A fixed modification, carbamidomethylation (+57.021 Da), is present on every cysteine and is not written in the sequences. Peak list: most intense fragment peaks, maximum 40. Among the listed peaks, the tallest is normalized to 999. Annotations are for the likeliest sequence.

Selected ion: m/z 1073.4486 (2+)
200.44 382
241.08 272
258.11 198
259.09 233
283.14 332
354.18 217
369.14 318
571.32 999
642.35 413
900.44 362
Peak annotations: 241.08 (b2-H2O), 258.11 (int. EQ), 259.09 (b2), 283.14 (int. PGQ), 354.18 (int. APGQ), 369.14 (b3-H2O), 571.32 (y6), 642.35 (y7), 900.44 (y9)
Leading candidate: EEQEEDEEEVEEAPGQAAK (tentative)

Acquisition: Organism(s): Bos taurus. Cells incubated 12 h in RPMI with 20% EV-depleted FCS; EV isolated from supernatant by ultracentrifugation, trypsin-digested; nanoLC-MS/MS on Q Exactive HF with Ultimate 3000; label-free quantification in Progenesis QI, Mascot search. Conditions of this sample: strain: TBL20 (BL20 infected with Theileria annulata Hissar); material: extracellular vesicles from culture supernatant; treatment: Theileria annulata infection; time: 12 hours conditioning; medium: RPMI with 20% EV-depleted fetal calf serum; extract: ultracentrifugation EV pellet, tryptic digest. For digestion, trypsin was used.